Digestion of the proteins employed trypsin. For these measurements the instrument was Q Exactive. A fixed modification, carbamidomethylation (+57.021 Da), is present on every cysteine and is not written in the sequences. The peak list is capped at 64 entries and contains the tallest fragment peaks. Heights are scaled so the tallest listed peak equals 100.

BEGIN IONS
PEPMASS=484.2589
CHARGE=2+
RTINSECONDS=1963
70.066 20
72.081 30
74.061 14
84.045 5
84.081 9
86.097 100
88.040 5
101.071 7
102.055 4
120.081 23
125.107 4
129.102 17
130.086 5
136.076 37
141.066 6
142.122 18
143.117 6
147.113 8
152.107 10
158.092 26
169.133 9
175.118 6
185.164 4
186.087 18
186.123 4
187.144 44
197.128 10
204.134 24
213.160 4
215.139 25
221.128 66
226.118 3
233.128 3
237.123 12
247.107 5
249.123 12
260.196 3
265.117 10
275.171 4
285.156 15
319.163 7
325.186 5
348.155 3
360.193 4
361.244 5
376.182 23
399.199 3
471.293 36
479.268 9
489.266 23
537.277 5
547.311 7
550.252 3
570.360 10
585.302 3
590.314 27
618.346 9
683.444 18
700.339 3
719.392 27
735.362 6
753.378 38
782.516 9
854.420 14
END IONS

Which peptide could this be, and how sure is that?
LTYTLGDGK
Est. probability: 99%

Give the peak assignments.
74.061 -> immonium T, 84.081 -> immonium K-NH3, 86.097 -> immonium L/I, 88.040 -> immonium D, 129.102 -> y1-H2O, 130.086 -> y1-NH3, 136.076 -> immonium Y, 147.113 -> y1, 186.123 -> y2-H2O, 187.144 -> a2, 197.128 -> b2-H2O, 204.134 -> y2, 215.139 -> b2, 237.123 -> int TY-CO, 247.107 -> int TY-H2O, 265.117 -> int TY, 319.163 -> y3, 360.193 -> b3-H2O, 376.182 -> y4, 489.266 -> y5, 590.314 -> y6, 735.362 -> y7-H2O, 753.378 -> y7, 854.420 -> y8
Likely also present: NAVIVPVGAK [z=2] - 186.087 -> b2, 275.171 -> y3, 285.156 -> b3, 471.293 -> y5, 570.360 -> y6, 683.444 -> y7, 782.516 -> y8